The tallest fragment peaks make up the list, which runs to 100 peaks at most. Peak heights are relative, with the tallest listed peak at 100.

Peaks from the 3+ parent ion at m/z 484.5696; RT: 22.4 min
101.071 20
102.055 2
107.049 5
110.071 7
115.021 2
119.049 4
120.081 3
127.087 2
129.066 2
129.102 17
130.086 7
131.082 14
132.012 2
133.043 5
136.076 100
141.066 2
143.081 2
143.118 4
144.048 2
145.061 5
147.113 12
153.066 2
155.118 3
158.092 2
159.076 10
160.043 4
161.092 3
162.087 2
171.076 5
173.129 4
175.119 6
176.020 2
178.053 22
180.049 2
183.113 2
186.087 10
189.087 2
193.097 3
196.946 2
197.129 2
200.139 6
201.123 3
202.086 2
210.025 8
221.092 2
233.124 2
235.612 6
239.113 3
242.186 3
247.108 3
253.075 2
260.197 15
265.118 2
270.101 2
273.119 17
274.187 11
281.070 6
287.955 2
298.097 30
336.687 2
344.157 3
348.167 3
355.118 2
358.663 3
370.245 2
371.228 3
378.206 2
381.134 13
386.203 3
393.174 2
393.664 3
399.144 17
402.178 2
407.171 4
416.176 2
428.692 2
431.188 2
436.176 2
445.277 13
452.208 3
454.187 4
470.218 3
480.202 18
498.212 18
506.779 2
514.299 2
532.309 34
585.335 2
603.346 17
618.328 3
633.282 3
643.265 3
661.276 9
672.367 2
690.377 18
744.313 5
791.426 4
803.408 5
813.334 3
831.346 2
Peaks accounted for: 147.113 y1 +K; 260.197 y2 +L; 445.277 y4 +GQ; 532.309 y5 +S; 603.346 y6 +A; 690.377 y7 +S; 791.426 y8 +T; 298.097 b2 +C[+57.0215]H; 399.144 b3 +T; 498.212 b4 +V; 661.276 b5 +Y; 129.102 y1-H2O; 130.086 y1-NH3; 242.186 y2-H2O; 370.245 y3-H2O; 371.228 y3-NH3; 514.299 y5-H2O; 585.335 y6-H2O; 672.367 y7-H2O; 336.687 y7-H2O²⁺; 381.134 b3-H2O; 480.202 b4-H2O; 643.265 b5-H2O; 744.313 b6-H2O; 831.346 b7-H2O; 416.176 b7-H2O²⁺; 133.043 a1; 270.101 a2; 470.218 a4; 633.282 a5; 131.082 SA-CO internal; 141.066 SA-H2O internal; 145.061 SG internal; 158.092 GQ-CO internal; 159.076 SA internal; 161.092 TS-CO internal; 171.076 TS-H2O internal; 173.129 TV-CO internal; 183.113 TV-H2O internal; 186.087 GQ internal; 189.087 TS internal; 201.123 TV internal; 239.113 HT internal; 247.108 YT-H2O internal; 265.118 YT internal; 273.119 SGQ internal; 344.157 ASGQ internal; 386.203 SGQL internal; 101.071 imm. Q; 110.071 imm. H; 136.076 imm. Y
Proposed peptide: C[+57.0215]HTVYTSASGQLK (prob. 99%)
Mods: carbamidomethylation on C1; Calculated mass: 1450.6875 Da; Precursor mass error: -0.3 ppm; Intensity explained: 74%; Bond coverage: 10 of 12; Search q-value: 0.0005; Measured neutral mass: 1450.687 Da

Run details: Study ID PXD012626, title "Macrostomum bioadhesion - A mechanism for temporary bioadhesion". Sampled organism(s): Macrostomum lignano. Conditions of this sample: strain: DV1; material: adhesive footprints. The enzyme used for digestion was trypsin. Note that the data were acquired on Q Exactive with HCD fragmentation.